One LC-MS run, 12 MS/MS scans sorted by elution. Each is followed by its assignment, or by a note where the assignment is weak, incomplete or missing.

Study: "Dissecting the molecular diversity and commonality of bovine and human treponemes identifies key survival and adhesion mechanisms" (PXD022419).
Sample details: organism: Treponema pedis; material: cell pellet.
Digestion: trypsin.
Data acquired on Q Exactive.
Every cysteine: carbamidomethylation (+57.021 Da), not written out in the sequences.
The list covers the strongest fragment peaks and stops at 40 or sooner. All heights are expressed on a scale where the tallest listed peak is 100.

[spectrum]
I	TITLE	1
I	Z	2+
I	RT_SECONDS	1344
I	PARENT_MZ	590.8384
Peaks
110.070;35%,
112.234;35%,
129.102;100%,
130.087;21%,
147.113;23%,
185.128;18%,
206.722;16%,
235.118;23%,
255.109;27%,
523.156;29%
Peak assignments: -
Best match: no peptide assigned

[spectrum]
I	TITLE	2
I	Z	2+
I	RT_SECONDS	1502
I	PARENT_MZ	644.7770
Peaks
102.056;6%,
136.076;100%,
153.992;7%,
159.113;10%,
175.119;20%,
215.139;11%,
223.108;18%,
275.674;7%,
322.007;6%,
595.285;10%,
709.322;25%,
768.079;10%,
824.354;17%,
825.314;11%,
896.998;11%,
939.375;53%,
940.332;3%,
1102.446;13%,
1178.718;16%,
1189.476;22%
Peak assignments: -
Best match: not identified

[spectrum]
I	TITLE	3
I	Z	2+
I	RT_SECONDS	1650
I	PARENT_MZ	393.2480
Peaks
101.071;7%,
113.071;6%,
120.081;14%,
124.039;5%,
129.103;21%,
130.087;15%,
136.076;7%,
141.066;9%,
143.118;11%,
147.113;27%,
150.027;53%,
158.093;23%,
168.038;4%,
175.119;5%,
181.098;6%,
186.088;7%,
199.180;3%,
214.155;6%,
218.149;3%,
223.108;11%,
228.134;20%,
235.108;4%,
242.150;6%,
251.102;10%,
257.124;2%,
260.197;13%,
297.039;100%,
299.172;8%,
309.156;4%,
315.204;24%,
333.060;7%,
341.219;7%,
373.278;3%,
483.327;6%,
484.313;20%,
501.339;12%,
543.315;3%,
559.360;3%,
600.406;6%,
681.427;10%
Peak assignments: 147.113 y1 +K, 260.197 y2 +I, 373.278 y3 +I, 501.339 y4 +Q, 600.406 y5 +V, 186.088 b2 +NA, 129.103 y1-H2O, 130.087 y1-NH3, 483.327 y4-H2O, 484.313 y4-NH3, 158.093 a2, 299.172 internal AVQ, 341.219 internal VQI, 101.071 immonium Q
Best match: NAVQIIK, probability 95%
PTMs: none
Matched intensity: 34%
Cleavages seen: 5 of 6

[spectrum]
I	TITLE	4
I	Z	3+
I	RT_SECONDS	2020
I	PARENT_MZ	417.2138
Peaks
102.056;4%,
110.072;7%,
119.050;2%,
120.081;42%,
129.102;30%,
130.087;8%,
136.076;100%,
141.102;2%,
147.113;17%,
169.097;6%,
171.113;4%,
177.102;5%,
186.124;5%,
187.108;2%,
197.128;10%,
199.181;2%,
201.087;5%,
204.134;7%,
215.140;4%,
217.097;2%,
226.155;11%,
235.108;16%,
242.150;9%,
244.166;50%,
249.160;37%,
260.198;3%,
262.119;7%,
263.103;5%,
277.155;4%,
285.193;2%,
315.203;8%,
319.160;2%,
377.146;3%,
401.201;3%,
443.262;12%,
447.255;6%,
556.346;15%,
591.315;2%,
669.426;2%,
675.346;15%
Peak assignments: 147.113 y1 +K, 204.134 y2 +G, 319.160 y3 +D, 447.255 y4 +K, 675.346 y6 +PM, 129.102 y1-H2O, 130.087 y1-NH3, 186.124 y2-H2O, 187.108 a2, 377.146 internal DFN, 120.081 immonium F
Best match: VDFNVPMKDGK, probability 95%
PTMs: none
Matched intensity: 29%
Cleavages seen: 5 of 10
Probably co-isolated: YLLGAAPK [z=2] - 244.166 y2, 277.155 b2, 315.203 y3, 443.262 y5, 556.346 y6, 669.426 y7

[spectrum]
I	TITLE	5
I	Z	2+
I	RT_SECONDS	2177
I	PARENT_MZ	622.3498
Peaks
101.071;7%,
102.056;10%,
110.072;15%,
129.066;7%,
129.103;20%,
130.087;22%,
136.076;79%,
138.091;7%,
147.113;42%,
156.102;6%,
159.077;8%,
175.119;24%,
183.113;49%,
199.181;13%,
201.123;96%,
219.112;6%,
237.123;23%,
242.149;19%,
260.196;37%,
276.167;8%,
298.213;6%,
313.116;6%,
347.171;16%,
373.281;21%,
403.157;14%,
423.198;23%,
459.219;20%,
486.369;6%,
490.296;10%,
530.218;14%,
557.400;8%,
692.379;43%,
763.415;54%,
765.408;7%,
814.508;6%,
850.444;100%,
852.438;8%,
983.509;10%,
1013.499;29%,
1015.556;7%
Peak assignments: 147.113 y1 +K, 260.196 y2 +L, 373.281 y3 +I, 486.369 y4 +I, 557.400 y5 +A, 814.508 y7 +QE, 129.103 y1-H2O, 130.087 y1-NH3, 102.056 a1, 201.123 a2, 298.213 internal AII, 101.071 immonium Q
Best match: EVSNQEAIILK, probability 95%
PTMs: none
Matched intensity: 31%
Cleavages seen: 6 of 10
Probably co-isolated: AGTYSAAMTLTR [z=2] - 129.066 b2, 175.119 y1, 276.167 y2, 490.296 y4, 692.379 y6, 763.415 y7, 850.444 y8

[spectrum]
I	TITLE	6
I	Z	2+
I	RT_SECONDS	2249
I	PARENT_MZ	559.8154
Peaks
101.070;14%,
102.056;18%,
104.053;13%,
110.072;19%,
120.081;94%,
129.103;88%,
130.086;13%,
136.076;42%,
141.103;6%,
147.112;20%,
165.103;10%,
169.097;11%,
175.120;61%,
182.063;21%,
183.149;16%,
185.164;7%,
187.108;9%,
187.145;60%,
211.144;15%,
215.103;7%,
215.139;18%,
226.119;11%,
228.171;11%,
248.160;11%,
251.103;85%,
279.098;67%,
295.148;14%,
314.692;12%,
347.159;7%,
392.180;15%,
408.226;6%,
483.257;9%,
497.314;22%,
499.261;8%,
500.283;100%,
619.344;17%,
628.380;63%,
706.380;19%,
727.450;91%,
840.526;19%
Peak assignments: -
Best match: no reliable match

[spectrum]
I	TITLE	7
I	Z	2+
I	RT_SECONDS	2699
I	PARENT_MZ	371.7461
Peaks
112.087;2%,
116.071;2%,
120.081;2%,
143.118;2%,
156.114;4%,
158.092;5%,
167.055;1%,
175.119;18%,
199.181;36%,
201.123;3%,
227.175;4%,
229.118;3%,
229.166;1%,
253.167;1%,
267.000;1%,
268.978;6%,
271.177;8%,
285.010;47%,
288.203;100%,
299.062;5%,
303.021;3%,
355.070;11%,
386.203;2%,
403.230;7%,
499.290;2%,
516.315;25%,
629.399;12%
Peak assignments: 403.230 y4, 516.315 y5 +I, 629.399 y6 +L, 227.175 b2 +LL, 201.123 y2-NH3, 271.177 y3-H2O, 386.203 y4-NH3, 499.290 y5-NH3, 199.181 a2
Best match: LLINAAK, probability 40%; LLLNAAK, probability 40%
The sequence fits with Ile and with Leu.

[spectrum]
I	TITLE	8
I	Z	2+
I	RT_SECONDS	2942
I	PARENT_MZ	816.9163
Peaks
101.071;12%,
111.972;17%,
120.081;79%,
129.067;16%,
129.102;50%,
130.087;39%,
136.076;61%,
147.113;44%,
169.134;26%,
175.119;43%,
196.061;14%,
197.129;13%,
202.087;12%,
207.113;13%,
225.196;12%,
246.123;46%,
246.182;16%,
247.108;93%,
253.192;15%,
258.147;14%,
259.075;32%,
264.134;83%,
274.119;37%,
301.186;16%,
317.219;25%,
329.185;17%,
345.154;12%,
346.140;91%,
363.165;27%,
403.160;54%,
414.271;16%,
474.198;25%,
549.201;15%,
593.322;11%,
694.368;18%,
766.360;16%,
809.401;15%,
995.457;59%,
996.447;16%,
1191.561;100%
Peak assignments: 175.119 y1 +R, 766.360 y6, 995.457 y9 +GGD, 1191.561 y11 +PV, 329.185 b4, 301.186 a4, 258.147 internal SGL, 136.076 immonium Y
Best match: LASGLPVGGDLEYADR, probability 75%

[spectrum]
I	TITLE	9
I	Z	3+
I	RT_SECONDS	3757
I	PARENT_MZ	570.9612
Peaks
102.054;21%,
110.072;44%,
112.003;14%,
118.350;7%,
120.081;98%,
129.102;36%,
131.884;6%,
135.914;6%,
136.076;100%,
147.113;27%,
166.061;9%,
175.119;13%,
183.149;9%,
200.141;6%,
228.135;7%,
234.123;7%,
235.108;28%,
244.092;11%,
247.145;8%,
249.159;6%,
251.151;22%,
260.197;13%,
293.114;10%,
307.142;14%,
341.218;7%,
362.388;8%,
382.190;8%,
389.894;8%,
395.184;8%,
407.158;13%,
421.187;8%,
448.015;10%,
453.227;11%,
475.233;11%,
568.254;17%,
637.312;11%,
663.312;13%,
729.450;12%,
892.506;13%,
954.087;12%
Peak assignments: 147.113 y1 +K, 307.142 y2 +C, 421.187 y3 +N, 663.312 y5 +LE, 395.184 b3 +HAW, 637.312 b5 +LE, 129.102 y1-H2O, 102.054 immonium E, 110.072 immonium H
Best match: HAWLELANILENCK, probability 85%
PTMs: only the fixed ones
Matched intensity: 26%
Cleavages seen: 6 of 13

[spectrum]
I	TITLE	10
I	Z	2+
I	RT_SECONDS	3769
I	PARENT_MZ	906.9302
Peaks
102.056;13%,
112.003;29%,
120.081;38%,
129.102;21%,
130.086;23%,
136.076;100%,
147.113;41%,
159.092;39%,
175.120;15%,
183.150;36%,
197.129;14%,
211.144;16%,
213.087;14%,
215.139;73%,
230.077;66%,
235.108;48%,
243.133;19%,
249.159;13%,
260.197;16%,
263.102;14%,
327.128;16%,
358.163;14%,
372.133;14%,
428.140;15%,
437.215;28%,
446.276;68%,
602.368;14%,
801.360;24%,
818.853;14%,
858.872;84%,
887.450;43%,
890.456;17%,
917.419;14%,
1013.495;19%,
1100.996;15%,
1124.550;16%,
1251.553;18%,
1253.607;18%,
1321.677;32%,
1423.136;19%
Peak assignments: -
Best match: unknown

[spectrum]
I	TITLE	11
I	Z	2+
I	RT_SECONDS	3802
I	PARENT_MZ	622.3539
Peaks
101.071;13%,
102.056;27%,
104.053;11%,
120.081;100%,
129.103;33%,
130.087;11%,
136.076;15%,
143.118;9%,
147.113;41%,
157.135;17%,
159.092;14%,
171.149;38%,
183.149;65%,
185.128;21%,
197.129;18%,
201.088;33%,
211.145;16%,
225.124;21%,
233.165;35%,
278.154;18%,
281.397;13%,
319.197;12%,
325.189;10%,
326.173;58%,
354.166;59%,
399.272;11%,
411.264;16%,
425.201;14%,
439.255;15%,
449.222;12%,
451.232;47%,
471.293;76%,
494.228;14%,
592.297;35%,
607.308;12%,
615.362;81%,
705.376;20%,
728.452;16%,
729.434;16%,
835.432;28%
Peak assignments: -
Best match: no peptide assigned

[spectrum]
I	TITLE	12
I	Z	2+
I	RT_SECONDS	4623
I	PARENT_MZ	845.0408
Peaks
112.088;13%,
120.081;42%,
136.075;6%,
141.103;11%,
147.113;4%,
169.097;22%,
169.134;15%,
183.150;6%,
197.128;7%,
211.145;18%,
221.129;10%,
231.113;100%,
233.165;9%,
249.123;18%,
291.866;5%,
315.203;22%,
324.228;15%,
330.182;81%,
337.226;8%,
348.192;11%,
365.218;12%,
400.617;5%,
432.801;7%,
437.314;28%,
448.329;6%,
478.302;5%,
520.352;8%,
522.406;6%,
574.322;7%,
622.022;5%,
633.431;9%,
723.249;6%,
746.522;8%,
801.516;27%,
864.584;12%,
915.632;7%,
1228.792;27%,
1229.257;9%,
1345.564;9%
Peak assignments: 147.113 y1 +K, 315.203 y3 +PA, 864.584 y8, 432.801 y8++, 1228.792 y12, 249.123 b2 +FT, 348.192 b3 +V, 231.113 b2-H2O, 330.182 b3-H2O, 221.129 a2, 141.103 internal PA-CO, 169.097 internal PA, 169.134 internal PV-CO, 183.150 internal LP-CO, 197.128 internal PV, 211.145 internal LP, 324.228 internal PLL, 365.218 internal PAPV, 437.314 internal PLLL, 520.352 internal PVPLL, 633.431 internal PVPLLL, 120.081 immonium F
Best match: FTVLPAPVPLLLIPAK, probability 85%
PTMs: none
Matched intensity: 77%
Cleavages seen: 6 of 15